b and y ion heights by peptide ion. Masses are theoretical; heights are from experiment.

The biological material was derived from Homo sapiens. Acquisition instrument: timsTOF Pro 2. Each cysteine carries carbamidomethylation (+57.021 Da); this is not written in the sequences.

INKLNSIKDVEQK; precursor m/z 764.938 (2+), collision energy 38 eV
275.17(59) y2+,
356.23(81) b3+,
469.31(100) b4+,
503.28(48) y4+,
583.36(39) b5+,
618.31(57) y5+,
670.39(11) b6+,
746.40(52) y6+,
783.47(56) b7+,
859.49(28) y7+,
946.52(16) y8+,
1026.59(65) b9+,
1060.56(62) y9+,
1125.66(15) b10+,
1173.65(48) y10+,
1254.71(27) b11+,
1301.74(59) y11+,
1382.76(11) b12+

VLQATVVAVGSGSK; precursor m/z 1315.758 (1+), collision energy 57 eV
534.29(100) y6+,
605.33(57) y7+,
612.37(14) b6+,
782.48(28) b8+,
1103.61(86) y12+

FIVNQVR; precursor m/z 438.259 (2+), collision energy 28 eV
261.16(7) b2+,
274.19(6) y2+,
402.25(5) y3+,
474.27(9) b4+,
516.29(35) y4+,
615.36(100) y5+,
728.44(14) y6+

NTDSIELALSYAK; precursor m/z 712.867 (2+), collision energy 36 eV
418.16(80) b4+,
468.25(27) y4+,
581.33(24) y5+,
652.37(96) y6+,
765.45(22) y7+,
894.49(82) y8+,
1007.58(100) y9+,
1094.61(93) y10+,
1209.64(80) y11+,
1310.68(22) y12+

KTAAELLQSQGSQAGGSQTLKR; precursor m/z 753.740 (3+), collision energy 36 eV
303.21(47) y2+,
395.23(47) y7++,
428.25(100) b8++,
459.26(10) y9++,
471.77(53) b9++,
501.27(47) b5+,
517.35(8) y4+,
523.29(38) y10++,
564.31(42) b11++,
566.81(81) y11++,
595.32(45) y12++,
607.82(18) b12++,
614.35(37) b6+,
645.40(10) y5+,
671.85(42) b13++,
702.86(38) y14++,
707.37(22) b14++,
727.43(17) b7+,
732.44(52) y6+,
766.89(39) y15++,
789.46(18) y7+,
846.48(62) y8+,
879.98(8) y17++,
917.52(19) y9+,
942.53(20) b9+,
980.02(8) y19++,
1015.53(47) y20++,
1045.57(53) y10+,
1066.06(27) y21++,
1127.61(8) b11+,
1132.61(10) y11+,
1189.63(22) y12+,
1214.64(36) b12+,
1317.69(38) y13+,
1404.72(8) y14+,
1470.75(28) b15+,
1532.78(8) y15+,
1645.86(10) y16+

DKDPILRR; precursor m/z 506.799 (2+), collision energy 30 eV
359.16(31) b3+,
444.30(74) y3+,
557.39(33) y4+,
654.44(100) y5+,
682.38(72) b6+

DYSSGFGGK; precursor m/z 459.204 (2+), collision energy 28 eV
261.16(14) y3+,
279.10(7) b2+,
408.22(46) y4+,
465.25(53) y5+,
552.28(100) y6+,
639.31(97) y7+,
714.27(6) b7+

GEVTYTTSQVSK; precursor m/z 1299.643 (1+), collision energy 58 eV
461.27(17) y4+,
548.30(87) y5+,
550.25(66) b5+,
649.35(54) y6+,
651.30(26) b6+,
750.40(100) y7+,
913.46(54) y8+,
967.44(55) b9+,
1014.51(64) y9+,
1066.51(14) b10+,
1113.58(63) y10+,
1153.54(16) b11+

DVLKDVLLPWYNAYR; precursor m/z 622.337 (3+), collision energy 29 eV
328.19(44) b3+,
392.23(47) b7++,
456.28(51) b4+,
485.23(100) y7++,
523.26(43) y4+,
571.31(65) b5+,
670.38(61) b6+,
686.33(39) y5+,
783.46(67) b7+,
872.40(33) y6+,
896.55(35) b8+,
969.46(37) y7+,
1082.54(82) y8+,
1179.68(15) b10+

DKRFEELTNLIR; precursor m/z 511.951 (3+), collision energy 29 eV
288.20(22) y2+,
401.29(43) y3+,
403.20(20) b6++,
459.74(43) b7++,
510.26(32) b8++,
515.33(54) y4+,
616.38(100) y5+,
645.86(8) y10++,
676.34(18) b5+,
729.46(37) y6+,
805.38(51) b6+,
858.50(8) y7+,
1019.52(32) b8+,
1133.56(34) b9+

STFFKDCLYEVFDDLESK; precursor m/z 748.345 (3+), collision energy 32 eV
476.27(18) y4+,
581.77(69) b9++,
706.33(17) y6+,
853.39(100) y7+,
952.46(18) y8+,
999.46(15) b8+,
1081.50(51) y9+

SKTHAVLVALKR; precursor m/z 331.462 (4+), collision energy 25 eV
263.14(68) b5++,
303.21(100) y2+,
416.30(30) y3+,
487.34(52) y4+,
525.28(25) b5+,
586.40(50) y5+,
699.49(23) y6+,
798.56(61) y7+,
836.50(89) b8+

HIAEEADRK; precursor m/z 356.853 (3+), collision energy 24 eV
251.15(81) b2+,
303.21(93) y2+,
322.19(85) b3+,
374.19(36) y6++,
418.24(82) y3+,
451.23(63) b4+,
461.72(49) b8++,
466.25(12) y8++,
489.28(48) y4+,
580.27(50) b5+,
618.32(100) y5+,
747.36(38) y6+,
818.40(39) y7+

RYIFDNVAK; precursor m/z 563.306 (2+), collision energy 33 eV
218.15(35) y2+,
320.17(33) b2+,
431.26(22) y4+,
433.26(30) b3+,
580.32(26) b4+,
693.36(20) y6+,
695.35(80) b5+,
809.39(100) b6+,
908.46(12) b7+,
979.50(5) b8+